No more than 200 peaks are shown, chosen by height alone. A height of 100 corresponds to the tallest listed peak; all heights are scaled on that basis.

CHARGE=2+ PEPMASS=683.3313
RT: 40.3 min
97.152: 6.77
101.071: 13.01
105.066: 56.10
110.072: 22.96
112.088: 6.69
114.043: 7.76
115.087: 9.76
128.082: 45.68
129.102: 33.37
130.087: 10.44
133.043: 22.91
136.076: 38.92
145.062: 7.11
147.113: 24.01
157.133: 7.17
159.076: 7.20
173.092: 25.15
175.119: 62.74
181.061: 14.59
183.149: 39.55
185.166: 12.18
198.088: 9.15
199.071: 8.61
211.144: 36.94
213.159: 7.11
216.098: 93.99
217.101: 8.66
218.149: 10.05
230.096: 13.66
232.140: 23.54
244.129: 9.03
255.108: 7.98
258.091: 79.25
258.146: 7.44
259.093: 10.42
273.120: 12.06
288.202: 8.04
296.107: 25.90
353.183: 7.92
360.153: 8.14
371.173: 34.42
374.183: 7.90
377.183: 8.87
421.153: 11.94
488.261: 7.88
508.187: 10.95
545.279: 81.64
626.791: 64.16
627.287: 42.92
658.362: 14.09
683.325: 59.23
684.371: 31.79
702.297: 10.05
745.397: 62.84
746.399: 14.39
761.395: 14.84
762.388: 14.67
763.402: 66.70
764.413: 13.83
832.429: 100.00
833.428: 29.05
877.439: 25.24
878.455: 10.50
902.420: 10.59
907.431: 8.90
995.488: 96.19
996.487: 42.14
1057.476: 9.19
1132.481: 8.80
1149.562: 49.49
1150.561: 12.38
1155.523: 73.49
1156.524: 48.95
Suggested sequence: LPC[Carbamidomethyl]YSSIGGNAAR (high)
Mods: carbamidomethylation on C3; Error: -1.9 ppm; Backbone bonds with an ion: 9 of 12; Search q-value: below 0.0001
Assigned peaks:
y9	832.429
y10	995.488
y6	545.279
int(PC[Carbamidomethyl])	258.091
y11	1155.523
y12++	626.791
y8	745.397
y1	175.119
y11 13C	1156.524
y12++ 13C	627.287
y10 13C	996.487
a2	183.149
imm. Y	136.076
b2	211.144
b3	371.173
y9 13C	833.428
imm. C(cam)	133.043
y8 13C	746.399
y7	658.362
int(PC[Carbamidomethyl]-CO)	230.096
int(PC[Carbamidomethyl]Y)	421.153
int(PC[Carbamidomethyl]YS)	508.187
int(PC[Carbamidomethyl]) 13C	259.093
y5	488.261
int(SIG)	258.146
imm. R-NH3	112.088

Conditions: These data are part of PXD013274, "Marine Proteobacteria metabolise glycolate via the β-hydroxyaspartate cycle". Source organism: Paracoccus denitrificans PD1222. The protease here was trypsin. The spectra were recorded on Q Exactive.